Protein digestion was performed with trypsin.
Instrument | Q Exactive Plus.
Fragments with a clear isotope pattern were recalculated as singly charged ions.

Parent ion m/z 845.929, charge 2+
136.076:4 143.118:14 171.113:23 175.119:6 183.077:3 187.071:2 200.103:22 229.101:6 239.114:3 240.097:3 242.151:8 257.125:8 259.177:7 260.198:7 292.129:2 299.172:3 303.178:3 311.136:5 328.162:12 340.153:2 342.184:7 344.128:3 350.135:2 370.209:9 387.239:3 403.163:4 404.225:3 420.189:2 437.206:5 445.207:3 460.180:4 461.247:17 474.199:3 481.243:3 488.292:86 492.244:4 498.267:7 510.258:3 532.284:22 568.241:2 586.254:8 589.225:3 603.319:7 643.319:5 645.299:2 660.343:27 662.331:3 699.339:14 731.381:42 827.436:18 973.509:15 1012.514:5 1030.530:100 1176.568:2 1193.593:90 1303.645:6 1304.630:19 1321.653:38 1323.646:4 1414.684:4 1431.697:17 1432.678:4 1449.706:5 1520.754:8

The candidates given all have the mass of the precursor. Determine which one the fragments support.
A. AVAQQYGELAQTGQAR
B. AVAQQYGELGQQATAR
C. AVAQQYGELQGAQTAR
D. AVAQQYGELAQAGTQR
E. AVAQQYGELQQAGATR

Answer: D
Matches among the b and y ions: 14 for A, 12 for B, 13 for C, 17 for D and 14 for E.

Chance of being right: 99%
Fragment matches:
mz,ion
136.076,imm(Y)
143.118,a2+
171.113,b2+
175.119,y1+
187.071,internal GE
200.103,internal AQ
242.151,b3+
257.125,internal QQ
292.129,internal QY
299.172,internal VAQ
303.178,y2+
328.162,internal AQQ
350.135,internal YGE
370.209,b4+
404.225,y3+
420.189,internal QQY
461.247,y4+
481.243,b5-NH3+
498.267,b5+
532.284,y5+
643.319,b6-H2O+
660.343,y6+
731.381,y7+
827.436,y8-NH3+
973.509,y9+
1012.514,y10-H2O+
1030.530,y10+
1176.568,y11-NH3+
1193.593,y11+
1303.645,y12-H2O+
1304.630,y12-NH3+
1321.653,y12+
1431.697,y13-H2O+
1432.678,y13-NH3+
1449.706,y13+
1520.754,y14+